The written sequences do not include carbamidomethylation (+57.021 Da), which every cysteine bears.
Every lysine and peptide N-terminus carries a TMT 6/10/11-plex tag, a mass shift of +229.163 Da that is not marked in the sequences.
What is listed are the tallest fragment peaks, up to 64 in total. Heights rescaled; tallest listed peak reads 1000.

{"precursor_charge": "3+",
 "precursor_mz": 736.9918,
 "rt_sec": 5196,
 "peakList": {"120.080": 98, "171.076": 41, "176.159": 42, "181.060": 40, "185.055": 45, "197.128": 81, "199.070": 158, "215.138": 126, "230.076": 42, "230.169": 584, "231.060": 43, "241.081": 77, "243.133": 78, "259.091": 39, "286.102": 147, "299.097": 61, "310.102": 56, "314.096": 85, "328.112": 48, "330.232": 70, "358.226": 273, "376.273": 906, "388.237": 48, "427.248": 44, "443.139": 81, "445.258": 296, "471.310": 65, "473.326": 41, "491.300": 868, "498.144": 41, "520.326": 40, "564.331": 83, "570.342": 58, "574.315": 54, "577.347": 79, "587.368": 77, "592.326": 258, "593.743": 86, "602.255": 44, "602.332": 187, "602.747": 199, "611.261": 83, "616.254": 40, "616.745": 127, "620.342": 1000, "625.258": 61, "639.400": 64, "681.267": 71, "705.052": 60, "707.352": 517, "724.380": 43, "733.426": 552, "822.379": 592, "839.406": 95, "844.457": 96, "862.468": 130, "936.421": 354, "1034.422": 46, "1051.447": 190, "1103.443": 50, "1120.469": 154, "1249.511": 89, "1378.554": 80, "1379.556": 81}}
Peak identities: 120.080 (immonium F), 215.138 (int(EL-28)), 230.076 (int(DN)), 230.169 (cleaved tag), 231.060 (int(DD)), 241.081 (int(EE-18)), 243.133 (int(EL)), 259.091 (int(EE)), 330.232 (a1), 358.226 (b1), 376.273 (y1), 427.248 (b2-18), 445.258 (b2), 491.300 (y2), 564.331 (a3), 574.315 (b3-18), 592.326 (b3), 602.332 (y3-18), 620.342 (y3), 707.352 (b4), 733.426 (y4), 822.379 (b5), 844.457 (y5-18), 862.468 (y5), 936.421 (b6), 1034.422 (b7-17), 1051.447 (b7), 1120.469 (b8-98), 1249.511 (b9-98), 1378.554 (b10-98), 1379.556 (b10-98+i)
Match: QSFDDNDS(+79.97)EELEDK (very high, 99%)
PTMs: phosphorylation on S8
Molecular formula: C83[13C]8H140N19[15N]2O40P
Calculated monoisotopic mass: 2207.9513 Da
Explained intensity: 77%
Backbone bonds with an ion: 12 of 13
Source protein: Eukaryotic translation initiation factor 5B (EIF5B, O60841)
Organism: Homo sapiens

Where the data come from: The sample analysed here came from Homo sapiens. Sample details: material: cells; medium: IMDM with GlutaMAX and 10% fetal bovine serum; extract: pSer/pThr phosphopeptides (Ti4+-IMAC). Cleavage enzyme: trypsin. The mass spectrometer used was Q Exactive Plus, with HCD as the fragmentation method.